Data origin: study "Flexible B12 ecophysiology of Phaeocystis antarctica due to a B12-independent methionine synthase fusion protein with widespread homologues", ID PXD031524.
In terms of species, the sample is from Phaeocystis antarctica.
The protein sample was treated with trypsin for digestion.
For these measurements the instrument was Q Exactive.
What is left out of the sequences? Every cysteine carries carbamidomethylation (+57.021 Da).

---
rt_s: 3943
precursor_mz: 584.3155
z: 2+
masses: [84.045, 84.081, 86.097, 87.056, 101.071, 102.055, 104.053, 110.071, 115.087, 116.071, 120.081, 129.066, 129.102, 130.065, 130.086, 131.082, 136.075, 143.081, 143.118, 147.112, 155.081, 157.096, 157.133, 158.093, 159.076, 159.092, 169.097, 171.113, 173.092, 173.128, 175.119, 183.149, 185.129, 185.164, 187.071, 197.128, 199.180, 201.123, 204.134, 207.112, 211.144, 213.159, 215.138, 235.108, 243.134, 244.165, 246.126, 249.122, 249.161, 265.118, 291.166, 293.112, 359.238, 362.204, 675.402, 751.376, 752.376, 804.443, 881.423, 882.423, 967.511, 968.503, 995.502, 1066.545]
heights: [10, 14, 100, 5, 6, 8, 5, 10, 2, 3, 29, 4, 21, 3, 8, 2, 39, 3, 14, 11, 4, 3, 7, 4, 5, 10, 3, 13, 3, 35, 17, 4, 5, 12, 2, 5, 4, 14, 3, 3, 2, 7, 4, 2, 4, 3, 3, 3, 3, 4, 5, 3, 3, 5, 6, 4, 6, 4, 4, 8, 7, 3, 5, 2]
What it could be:
- SLYESLLASGK, confident
Modified residues: none; Molecular formula: C52H86N12O18; Explained intensity: 57%; Bonds covered: 7 of 10; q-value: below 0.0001; From protein: Pentatricopeptide repeat-containing protein-mitochondrial domain-containing protein (PANT1444_LOCUS21113, A0A7S0I5D6)
Annotation:
147.112 y1
204.134 y2
291.166 y3
362.204 y4
675.402 y7
804.443 y8
967.511 y9
201.123 b2
129.102 y1-H2O
130.086 y1-NH3
173.128 a2
131.082 int(AS-CO)
157.133 int(LA-CO)
159.076 int(AS)
185.129 int(LA)
265.118 int(YE-CO)
293.112 int(YE)
84.045 imm E-H2O
84.081 imm K-NH3
86.097 imm L/I
102.055 imm E
136.075 imm Y